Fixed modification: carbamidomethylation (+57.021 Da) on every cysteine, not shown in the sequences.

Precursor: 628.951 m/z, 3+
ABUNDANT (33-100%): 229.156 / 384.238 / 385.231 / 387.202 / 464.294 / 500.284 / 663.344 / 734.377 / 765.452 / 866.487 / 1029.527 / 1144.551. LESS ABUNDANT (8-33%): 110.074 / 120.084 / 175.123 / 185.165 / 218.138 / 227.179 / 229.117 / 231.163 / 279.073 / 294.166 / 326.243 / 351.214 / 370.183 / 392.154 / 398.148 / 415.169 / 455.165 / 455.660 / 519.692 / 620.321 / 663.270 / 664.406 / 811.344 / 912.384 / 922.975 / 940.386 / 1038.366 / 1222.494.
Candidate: RHS[+79.9663]FGEDELAYLPDR
ID confidence: 90%
PTMs: phosphorylation on S3
Calculated mass: 1883.8203 Da
Intensity explained: 35%
Bond coverage: 7 of 14
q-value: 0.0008
Measured neutral mass: 1883.831 Da
Marked peaks: 110.07 [immonium H]; 120.08 [immonium F]; 294.17 [b2]; 387.20 [y3]; 455.17 [b7²⁺]; 500.28 [y4]; 519.69 [b8²⁺]; 663.34 [y5]; 734.38 [y6]; 811.34 [b7-H3PO4]; 940.39 [b8-H3PO4]; 1038.37 [b8]; 1222.49 [b10]

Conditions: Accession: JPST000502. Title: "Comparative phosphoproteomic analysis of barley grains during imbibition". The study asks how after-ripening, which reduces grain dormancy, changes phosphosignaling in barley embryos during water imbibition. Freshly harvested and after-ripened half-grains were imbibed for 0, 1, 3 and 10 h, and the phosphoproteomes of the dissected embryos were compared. Embryos from imbibed half-grains were extracted in 8 M urea, digested with Lys-C and trypsin, and SDB-XC desalted. Phosphopeptides were enriched by HAMMOC titania tips and analysed by LC-MS/MS on a TripleTOF 5600. The sample: organism: Hordeum vulgare; strain: Golden Promise; material: embryo; extract: phosphopeptide enrichment (HAMMOC, titania). Protease used: trypsin. The mass spectrometer used for acquisition was TripleTOF 5600.